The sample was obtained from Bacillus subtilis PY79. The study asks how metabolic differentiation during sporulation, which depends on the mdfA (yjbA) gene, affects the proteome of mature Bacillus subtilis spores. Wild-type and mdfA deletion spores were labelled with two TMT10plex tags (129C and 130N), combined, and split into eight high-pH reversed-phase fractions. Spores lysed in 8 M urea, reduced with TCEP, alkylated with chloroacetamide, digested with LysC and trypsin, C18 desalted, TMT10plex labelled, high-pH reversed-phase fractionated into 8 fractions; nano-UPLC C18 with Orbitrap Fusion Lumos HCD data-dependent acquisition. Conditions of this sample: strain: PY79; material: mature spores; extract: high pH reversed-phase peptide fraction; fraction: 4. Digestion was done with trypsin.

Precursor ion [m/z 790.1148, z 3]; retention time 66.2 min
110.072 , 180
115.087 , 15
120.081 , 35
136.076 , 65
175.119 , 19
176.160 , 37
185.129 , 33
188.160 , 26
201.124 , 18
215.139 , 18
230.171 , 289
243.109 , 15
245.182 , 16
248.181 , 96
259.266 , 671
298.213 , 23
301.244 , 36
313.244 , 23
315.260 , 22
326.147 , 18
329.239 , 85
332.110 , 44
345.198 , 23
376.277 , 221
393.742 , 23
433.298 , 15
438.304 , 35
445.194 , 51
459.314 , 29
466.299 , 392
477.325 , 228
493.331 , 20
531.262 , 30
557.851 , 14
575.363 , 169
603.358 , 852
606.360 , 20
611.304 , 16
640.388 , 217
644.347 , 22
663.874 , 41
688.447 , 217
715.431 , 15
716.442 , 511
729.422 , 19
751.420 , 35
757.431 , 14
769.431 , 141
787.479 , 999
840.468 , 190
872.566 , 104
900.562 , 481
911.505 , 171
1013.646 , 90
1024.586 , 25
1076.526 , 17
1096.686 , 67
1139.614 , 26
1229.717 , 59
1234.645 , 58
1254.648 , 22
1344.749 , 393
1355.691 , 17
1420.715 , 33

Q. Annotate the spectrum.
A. 376.28 [y(1)] | 477.33 [y(2)] | 640.39 [y(3)] | 769.43 [y(4)] | 840.47 [y(5)] | 911.51 [y(6)] | 1024.59 [y(7)] | 1139.61 [y(8)] | 1254.65 [y(9)] | 1355.69 [y(10)] | 329.24 [b(1)] | 466.30 [b(2)] | 603.36 [b(3)] | 716.44 [b(4)] | 787.48 [b(5)] | 900.56 [b(6)] | 1013.65 [b(7)] | 557.85 [b(8)^2] | 1229.72 [b(9)] | 1344.75 [b(10)] | 729.42 [b(11)^2] | 459.31 [y(2)-18] | 751.42 [y(4)-18] | 1096.69 [b(8)-18] | 606.36 [b(9)-18^2] | 663.87 [b(10)-18^2] | 301.24 [a(1)] | 438.30 [a(2)] | 575.36 [a(3)] | 688.45 [a(4)] | 872.57 [a(6)] | 185.13 [internal IA] | 215.14 [internal LT] | 298.21 [internal IAL] | 332.11 [internal TDD] | 445.19 [internal LTDD] | 110.07 [imm H] | 136.08 [imm Y] | 230.17 [whole tag]

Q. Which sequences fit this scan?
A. [TMT6plex]-VHHIALLTDDIAAEYTK[TMT6plex] [99%]